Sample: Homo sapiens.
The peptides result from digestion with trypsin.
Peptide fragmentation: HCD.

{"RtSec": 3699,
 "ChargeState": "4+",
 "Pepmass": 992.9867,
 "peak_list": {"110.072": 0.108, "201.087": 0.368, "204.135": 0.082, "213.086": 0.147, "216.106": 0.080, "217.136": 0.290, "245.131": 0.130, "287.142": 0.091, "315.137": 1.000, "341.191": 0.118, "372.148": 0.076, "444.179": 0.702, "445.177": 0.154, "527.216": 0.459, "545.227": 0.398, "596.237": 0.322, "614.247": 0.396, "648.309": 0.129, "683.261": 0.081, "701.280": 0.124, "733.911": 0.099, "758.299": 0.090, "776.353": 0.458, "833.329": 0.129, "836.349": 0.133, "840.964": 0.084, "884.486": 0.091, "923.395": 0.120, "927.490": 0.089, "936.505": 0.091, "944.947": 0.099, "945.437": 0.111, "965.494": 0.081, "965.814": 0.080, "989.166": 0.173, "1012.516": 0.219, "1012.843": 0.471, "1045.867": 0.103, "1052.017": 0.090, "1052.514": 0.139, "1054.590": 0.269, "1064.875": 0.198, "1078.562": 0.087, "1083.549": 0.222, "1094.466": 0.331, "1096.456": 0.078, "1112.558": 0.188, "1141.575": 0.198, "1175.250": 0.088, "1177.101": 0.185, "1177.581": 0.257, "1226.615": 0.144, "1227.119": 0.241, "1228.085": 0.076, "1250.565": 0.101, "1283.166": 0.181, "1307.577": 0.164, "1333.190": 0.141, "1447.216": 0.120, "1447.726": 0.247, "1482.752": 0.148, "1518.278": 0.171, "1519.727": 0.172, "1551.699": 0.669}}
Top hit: MIAETSSGGVAAN[Deamidated]DVIVHITLHSLPFGGVGNSGMGSYHGK
Estimated confidence: medium, 65%
Alternatives: MIAETSSGGVAANDVIVHITLHSLPFGGVGNSGMGSYHGK with an M+1 precursor (very low, 25%)
Either deamidation, or the instrument picked a heavier isotope.
Source protein: Aldehyde dehydrogenase, dimeric NADP-preferring (ALDH3A1, P30838)
Protein positions: 377-416
Protein's organism: Homo sapiens
What each peak is for the first candidate:
| m/z | ion |
|---|---|
| 110.072 | imm(H) |
| 204.135 | y2 |
| 217.136 | a2 |
| 245.131 | b2 |
| 287.142 | y5-H2O^2 |
| 341.191 | y3 |
| 648.309 | y6 |
| 776.353 | y16^2 |
| 923.395 | y9 |
| 944.947 | y19^2 |
| 965.494 | y28^3 |
| 989.166 | y29^3 |
| 1012.843 | y30^3 |
| 1045.867 | y31^3 |
| 1052.017 | y21^2 |
| 1052.514 | y21^2 iso1 |
| 1064.875 | y32^3 |
| 1094.466 | y11 |
| 1177.101 | y23^2 |
| 1226.615 | y24^2 |
| 1227.119 | y24^2 iso1 |
| 1250.565 | y13 |
| 1283.166 | y25^2 |
| 1307.577 | y14 |
| 1447.726 | y28^2 |
| 1551.699 | y16 |